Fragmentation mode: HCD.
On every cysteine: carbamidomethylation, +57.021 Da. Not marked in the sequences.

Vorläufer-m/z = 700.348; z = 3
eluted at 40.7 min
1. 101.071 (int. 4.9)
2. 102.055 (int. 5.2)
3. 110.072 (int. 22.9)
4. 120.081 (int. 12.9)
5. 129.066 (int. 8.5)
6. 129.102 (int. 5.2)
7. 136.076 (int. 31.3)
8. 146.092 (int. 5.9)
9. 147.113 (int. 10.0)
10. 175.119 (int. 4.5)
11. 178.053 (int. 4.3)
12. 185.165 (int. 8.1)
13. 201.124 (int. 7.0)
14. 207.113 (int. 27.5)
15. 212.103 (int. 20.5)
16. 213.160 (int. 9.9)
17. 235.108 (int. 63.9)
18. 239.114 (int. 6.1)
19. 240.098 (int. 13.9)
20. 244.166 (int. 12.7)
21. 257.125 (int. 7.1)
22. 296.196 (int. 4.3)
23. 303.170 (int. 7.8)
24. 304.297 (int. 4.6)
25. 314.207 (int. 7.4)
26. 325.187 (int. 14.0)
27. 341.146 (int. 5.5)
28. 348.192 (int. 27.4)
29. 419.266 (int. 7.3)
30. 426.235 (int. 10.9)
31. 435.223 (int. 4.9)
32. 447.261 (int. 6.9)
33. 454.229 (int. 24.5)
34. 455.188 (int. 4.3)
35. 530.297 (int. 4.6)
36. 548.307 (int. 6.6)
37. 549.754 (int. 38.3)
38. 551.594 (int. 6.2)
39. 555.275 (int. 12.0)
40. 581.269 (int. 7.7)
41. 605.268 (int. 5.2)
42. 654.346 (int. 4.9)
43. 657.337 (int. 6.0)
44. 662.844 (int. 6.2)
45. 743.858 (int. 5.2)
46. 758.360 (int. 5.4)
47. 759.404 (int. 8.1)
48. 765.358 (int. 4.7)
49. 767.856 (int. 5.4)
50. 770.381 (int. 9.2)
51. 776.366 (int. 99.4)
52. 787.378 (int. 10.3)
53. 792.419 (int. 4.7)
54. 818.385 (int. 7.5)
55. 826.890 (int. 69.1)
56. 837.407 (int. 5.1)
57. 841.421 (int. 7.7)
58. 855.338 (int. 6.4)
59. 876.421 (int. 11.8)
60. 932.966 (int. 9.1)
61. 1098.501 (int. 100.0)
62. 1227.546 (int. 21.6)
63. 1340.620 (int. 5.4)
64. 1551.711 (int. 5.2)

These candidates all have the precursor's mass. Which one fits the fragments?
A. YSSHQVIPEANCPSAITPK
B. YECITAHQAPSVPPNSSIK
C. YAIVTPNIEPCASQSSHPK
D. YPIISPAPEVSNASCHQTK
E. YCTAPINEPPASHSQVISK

C, that is, YAIVTPNIEPCASQSSHPK.

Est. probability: 99%
Annotation: Q immonium = 101.07, E immonium = 102.06, H immonium = 110.07, y1-18 = 129.10, Y immonium = 136.08, y1 = 147.11, int. IV-28 = 185.17, int. VT = 201.12, a2 = 207.11, int. PN = 212.10, int. IV = 213.16, b2 = 235.11, y2 = 244.17, int. IVT-18 = 296.20, int. IVT = 314.21, int. PNI = 325.19, b3 = 348.19, a4 = 419.27, int. TPNI = 426.24, b4 = 447.26, int. PNIE = 454.23, b5-18 = 530.30, b5 = 548.31, y10^2 = 549.75, y11-18^2 = 605.27, b7 = 759.40, y14-17^2 = 767.86, y7 = 770.38, y14^2 = 776.37, y15^2 = 826.89, y8 = 841.42, y16^2 = 876.42, y17^2 = 932.97, y10 = 1098.50, y11 = 1227.55, y12 = 1340.62, y14 = 1551.71